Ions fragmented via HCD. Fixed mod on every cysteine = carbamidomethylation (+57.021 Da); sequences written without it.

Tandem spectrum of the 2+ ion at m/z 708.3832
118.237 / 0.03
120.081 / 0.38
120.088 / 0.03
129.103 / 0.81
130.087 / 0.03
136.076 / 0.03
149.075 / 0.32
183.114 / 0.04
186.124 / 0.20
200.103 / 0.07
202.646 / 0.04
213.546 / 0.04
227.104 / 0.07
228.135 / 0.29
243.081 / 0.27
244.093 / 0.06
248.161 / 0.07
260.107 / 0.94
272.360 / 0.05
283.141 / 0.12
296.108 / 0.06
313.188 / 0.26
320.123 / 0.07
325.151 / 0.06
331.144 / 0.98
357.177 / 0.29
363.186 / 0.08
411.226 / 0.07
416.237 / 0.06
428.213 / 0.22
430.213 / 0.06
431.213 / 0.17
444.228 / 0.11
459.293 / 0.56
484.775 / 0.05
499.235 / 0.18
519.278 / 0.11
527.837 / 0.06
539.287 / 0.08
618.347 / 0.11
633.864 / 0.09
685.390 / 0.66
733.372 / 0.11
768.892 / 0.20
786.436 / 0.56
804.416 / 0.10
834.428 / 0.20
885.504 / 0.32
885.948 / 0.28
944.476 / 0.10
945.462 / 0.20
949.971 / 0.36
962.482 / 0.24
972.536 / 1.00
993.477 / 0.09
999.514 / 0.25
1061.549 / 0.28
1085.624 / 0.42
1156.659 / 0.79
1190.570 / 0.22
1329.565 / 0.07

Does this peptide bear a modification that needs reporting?
None.

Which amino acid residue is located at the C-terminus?
K (lysine).

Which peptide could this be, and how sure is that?
MQALSVTPEPSKK (0.99)

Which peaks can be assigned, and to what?
y1-H2O 129.103; y1-NH3 130.087; internal QA 200.103; internal PE 227.104; b2-NH3 243.081; b2 260.107; internal QAL 313.188; b3 331.144; b4 444.228; y4 459.293; internal PEPSK 539.287; y6 685.390; y7 786.436; y8 885.504; y9 972.536; y10 1085.624; y11 1156.659

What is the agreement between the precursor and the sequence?
m/z calculated: 708.3818. Resulting error: +2.0 ppm.

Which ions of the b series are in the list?
b2, b3 and b4.